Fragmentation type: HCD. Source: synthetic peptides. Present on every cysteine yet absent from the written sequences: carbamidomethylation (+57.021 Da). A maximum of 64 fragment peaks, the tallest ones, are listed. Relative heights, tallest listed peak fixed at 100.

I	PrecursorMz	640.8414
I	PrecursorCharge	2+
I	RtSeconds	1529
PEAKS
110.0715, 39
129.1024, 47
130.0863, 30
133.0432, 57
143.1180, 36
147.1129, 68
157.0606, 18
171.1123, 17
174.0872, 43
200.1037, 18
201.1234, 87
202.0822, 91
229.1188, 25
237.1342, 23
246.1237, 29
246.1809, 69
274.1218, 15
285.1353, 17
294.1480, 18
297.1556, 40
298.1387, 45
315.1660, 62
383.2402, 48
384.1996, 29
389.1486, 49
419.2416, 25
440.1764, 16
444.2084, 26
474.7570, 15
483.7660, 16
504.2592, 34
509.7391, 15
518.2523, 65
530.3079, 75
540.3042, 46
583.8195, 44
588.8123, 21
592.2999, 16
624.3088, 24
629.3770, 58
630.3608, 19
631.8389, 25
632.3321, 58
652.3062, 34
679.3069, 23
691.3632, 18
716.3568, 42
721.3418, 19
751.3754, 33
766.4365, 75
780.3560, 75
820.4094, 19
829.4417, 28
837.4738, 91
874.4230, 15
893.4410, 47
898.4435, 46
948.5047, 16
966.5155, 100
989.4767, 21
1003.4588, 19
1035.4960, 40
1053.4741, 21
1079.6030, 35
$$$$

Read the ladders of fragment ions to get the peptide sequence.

The uncharged mass of the precursor at m/z 640.8414 (2+) is 1279.668 Da.

The y series is read from the C-terminus and starts from water plus a proton (19.018):
y1 147.1129: +128.0951 = K
y2 246.1809: +99.0680 = V
y3 383.2402: +137.0593 = H
y4 530.3079: +147.0677 = F
y5 629.3770: +99.0691 = V
y6 766.4365: +137.0595 = H
y7 837.4738: +71.0373 = A
y8 966.5155: +129.0417 = E
y9 1079.6030: +113.0875 = L/I
Beyond the last y ion, up to the whole peptide (MH+): 201.07 = a gap, perhaps N + S

b ions: N-terminus first, starting mass one proton (1.007):
b2 202.0822: +201.0749 = a gap, perhaps N + S
b3 315.1660: +113.0838 = L/I
b4 444.2084: +129.0424 = E
b6 652.3062: +208.0978 = a gap, perhaps A + H
b7 751.3754: +99.0692 = V
b8 898.4435: +147.0681 = F
b9 1035.4960: +137.0525 = H
Step from the last b ion to MH+ less water: 227.17 = a gap, perhaps K + V

Partial sequence: (201.0749 Da)LEAHVFHVK. Each L may be isoleucine.

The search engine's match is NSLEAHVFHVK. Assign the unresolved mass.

The gap of 201.0749 is NS, calculated 201.075.
The peptide's calculated mass is 1279.667 Da.

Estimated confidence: almost certain
Explained peaks:
110.07 → immonium H
129.10 → y1-H2O+
130.09 → y1-NH3+
147.11 → y1+
174.09 → a2+
201.12 → SL internal
202.08 → b2+
237.13 → HV internal
246.18 → y2+
285.14 → FH internal
297.16 → b3-H2O+
298.14 → b3-NH3+
315.17 → b3+
383.24 → y3+
419.24 → y7++
444.21 → b4+
474.76 → y8-H2O++
483.77 → y8++
509.74 → b9-NH3++
518.25 → b9++
530.31 → y4+
540.30 → y9++
583.82 → y10++
624.31 → a6+
629.38 → y5+
631.84 → p-H2O++
632.33 → p-NH3++
652.31 → b6+
751.38 → b7+
766.44 → y6+
837.47 → y7+
898.44 → b8+
948.50 → y8-H2O+
966.52 → y8+
1035.50 → b9+
1079.60 → y9+